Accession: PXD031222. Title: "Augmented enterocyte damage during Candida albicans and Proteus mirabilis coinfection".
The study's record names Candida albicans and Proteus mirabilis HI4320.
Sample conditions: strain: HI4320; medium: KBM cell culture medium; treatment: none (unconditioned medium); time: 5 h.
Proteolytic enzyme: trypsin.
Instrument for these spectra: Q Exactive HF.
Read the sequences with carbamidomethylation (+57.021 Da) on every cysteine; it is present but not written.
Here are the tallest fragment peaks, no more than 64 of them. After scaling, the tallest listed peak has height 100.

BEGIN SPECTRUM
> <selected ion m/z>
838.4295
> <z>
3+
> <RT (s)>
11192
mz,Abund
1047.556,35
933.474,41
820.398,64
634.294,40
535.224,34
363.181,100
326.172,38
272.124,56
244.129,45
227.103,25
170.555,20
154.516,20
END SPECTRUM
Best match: DGVLDPLDIMNNVAIISVVGDGMR
Match confidence: 90%
Molecular formula: C107H181N29O36S2
Calculated monoisotopic mass: 2512.2665 Da
Error: +0.0 ppm
Matched intensity: 80%
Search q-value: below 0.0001
Protein's organism: Proteus mirabilis
Neutral mass: 2512.267 Da
Fragment matches:
244.13	a3
272.12	b3
326.17	int LDP
363.18	y3
535.22	y5
634.29	y6
820.40	y8
933.47	y9